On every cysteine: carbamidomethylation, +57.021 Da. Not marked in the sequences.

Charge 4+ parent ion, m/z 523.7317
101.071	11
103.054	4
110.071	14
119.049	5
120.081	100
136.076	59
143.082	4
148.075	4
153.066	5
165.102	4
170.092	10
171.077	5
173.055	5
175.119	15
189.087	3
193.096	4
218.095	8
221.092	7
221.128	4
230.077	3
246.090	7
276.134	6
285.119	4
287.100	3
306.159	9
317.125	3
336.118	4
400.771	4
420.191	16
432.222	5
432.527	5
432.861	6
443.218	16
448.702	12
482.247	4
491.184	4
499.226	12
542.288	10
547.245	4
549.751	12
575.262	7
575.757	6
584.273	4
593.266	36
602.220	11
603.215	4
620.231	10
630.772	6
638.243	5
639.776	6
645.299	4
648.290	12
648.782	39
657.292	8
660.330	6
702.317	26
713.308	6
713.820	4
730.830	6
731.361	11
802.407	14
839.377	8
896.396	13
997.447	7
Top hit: [Carbamyl]-GDSEFTVQSTTGHCVHMR (99%)
Mods: carbamylation on the N-terminus | Molecular formula: C84H130N28O31S2 | Monoisotopic mass: 2090.8898 Da | Mass error: +3.8 ppm | Share of listed intensity explained: 57% | Backbone bonds with an ion: 11 of 17 | From protein: Heterogeneous nuclear ribonucleoprotein F (HNRNPF, P52597) | Protein positions: 277-294 | Species: Homo sapiens | Observed mass: 2090.898 Da | Residues whose order the peaks leave open: G1-V7
Assignments: 101.071 [Q immonium] | 110.071 [H immonium] | 120.081 [F immonium] | 171.077 [int(ST-H2O)] | 175.119 [y1+] | 189.087 [int(ST)] | 306.159 [y2+] | 420.191 [y6++] | 443.218 [y3+] | 448.702 [y7++] | 499.226 [y8++] | 542.288 [y4+] | 549.751 [y9++] | 593.266 [y10++] | 648.290 [y11-H2O++] | 648.782 [y11-NH3++] | 657.292 [y11++] | 702.317 [y5+] | 839.377 [y6+] | 896.396 [y7+] | 997.447 [y8+]

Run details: Sample from Homo sapiens. Experimental condition: material: cell line; strain: KURAMOCHI. The data were collected using HCD fragmentation.